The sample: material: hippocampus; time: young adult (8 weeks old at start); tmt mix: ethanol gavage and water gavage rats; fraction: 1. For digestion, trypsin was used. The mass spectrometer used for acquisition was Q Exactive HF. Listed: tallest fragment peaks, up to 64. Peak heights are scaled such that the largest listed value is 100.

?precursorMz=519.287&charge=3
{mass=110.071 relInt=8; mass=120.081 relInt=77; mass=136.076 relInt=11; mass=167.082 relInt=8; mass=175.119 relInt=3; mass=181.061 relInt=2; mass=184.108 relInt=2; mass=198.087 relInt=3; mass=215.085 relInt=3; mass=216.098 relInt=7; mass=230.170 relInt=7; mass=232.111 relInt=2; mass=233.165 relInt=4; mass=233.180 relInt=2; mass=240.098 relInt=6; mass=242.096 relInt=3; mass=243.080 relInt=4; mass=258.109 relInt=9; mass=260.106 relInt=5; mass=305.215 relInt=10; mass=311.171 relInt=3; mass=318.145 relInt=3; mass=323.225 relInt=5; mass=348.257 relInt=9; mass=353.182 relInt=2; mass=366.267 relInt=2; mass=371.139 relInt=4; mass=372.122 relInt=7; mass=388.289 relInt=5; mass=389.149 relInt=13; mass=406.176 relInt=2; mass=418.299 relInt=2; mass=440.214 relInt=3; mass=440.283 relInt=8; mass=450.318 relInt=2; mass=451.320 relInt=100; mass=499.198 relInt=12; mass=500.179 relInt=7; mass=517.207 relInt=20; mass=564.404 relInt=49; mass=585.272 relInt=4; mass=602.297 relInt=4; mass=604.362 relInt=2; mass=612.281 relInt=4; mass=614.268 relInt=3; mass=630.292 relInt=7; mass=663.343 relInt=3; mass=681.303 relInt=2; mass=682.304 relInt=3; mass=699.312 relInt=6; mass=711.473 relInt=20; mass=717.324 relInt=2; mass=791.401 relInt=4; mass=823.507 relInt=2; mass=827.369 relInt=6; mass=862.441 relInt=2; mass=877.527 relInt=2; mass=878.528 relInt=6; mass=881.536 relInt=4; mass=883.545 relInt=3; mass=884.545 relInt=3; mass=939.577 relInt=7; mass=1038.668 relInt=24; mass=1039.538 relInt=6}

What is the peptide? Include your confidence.
#1 QMEQISQFLK(+304.21), 99%

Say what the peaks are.
120.081 is Imm-F, 198.087 is internal SQ-H2O, 216.098 is internal SQ, 232.111 is a2, 240.098 is internal EQ-H2O, 242.096 is b2-H2O, 243.080 is b2-NH3, 258.109 is internal EQ, 260.106 is b2, 305.215 is whole tag, 371.139 is b3-H2O, 372.122 is b3-NH3, 389.149 is b3, 451.320 is y1, 499.198 is b4-H2O, 500.179 is b4-NH3, 517.207 is b4, 564.404 is y2, 602.297 is a5, 612.281 is b5-H2O, 630.292 is b5, 699.312 is b6-H2O, 711.473 is y3, 717.324 is b6, 827.369 is b7-H2O

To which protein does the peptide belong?
Transgelin-3 (Tagln3, P37805), residues 89 to 98.

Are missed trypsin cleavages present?
None were missed.

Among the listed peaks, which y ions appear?
y1, y2 and y3.